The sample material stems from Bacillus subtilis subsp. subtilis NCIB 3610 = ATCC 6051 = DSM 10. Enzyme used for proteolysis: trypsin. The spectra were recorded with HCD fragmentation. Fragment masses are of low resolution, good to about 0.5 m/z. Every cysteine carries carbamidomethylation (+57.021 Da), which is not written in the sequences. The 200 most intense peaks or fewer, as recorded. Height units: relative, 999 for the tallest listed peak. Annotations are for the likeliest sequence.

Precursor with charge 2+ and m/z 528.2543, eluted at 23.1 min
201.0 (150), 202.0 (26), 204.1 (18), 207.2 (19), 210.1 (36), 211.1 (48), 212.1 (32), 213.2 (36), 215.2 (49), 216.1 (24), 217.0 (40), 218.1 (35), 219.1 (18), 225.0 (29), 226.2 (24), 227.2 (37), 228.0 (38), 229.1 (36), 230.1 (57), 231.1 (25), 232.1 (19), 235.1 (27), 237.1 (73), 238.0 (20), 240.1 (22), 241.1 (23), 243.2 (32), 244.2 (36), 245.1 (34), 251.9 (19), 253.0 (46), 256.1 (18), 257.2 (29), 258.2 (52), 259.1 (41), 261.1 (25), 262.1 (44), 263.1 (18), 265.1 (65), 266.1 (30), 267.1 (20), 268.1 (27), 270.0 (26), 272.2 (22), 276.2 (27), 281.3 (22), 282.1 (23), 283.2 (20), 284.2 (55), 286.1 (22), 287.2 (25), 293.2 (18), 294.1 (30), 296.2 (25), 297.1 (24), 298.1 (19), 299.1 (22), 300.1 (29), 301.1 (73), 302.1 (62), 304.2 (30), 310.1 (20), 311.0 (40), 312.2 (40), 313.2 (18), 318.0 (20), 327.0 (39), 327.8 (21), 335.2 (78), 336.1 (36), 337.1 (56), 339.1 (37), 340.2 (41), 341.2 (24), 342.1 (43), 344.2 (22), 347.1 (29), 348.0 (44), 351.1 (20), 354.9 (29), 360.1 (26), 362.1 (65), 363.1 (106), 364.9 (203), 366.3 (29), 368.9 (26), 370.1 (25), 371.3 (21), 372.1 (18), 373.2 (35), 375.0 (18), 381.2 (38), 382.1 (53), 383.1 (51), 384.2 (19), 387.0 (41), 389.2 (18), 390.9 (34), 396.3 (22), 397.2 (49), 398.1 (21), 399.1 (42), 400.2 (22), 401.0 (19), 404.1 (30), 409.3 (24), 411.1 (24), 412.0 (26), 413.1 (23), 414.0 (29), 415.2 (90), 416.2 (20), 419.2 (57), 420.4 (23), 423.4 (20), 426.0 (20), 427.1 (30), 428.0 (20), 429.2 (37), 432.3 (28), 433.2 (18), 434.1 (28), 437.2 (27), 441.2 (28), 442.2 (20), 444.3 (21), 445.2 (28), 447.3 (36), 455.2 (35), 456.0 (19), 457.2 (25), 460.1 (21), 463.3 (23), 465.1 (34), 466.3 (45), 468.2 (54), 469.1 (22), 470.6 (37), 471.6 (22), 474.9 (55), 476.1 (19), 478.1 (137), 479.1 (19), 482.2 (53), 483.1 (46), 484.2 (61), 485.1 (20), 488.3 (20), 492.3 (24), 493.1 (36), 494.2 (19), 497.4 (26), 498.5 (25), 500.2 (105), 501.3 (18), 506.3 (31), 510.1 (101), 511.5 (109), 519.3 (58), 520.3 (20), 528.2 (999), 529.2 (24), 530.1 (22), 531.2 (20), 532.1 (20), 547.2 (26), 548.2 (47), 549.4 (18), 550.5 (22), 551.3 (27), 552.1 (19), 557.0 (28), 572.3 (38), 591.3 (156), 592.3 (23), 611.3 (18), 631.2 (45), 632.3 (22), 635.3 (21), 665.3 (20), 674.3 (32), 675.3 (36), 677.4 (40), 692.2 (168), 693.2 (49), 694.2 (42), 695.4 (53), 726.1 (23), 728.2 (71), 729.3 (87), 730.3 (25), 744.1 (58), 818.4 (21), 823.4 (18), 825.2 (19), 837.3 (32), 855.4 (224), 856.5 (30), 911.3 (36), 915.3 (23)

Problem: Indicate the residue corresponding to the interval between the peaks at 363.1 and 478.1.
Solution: The residue matching the gap of 115.0 is aspartate (D), residue mass 115.0.

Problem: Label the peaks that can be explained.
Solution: 262.1 (y2), 363.1 (y3), 478.1 (y4), 591.3 (y5), 692.2 (y6), 855.4 (y7), 201.0 (b2), 465.1 (b4), 519.3 (parent-H2O^2), 479.1 (y4+i), 592.3 (y5+i), 856.5 (y7+i)

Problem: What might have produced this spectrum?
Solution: AEYTIDTSR, near certain, 99%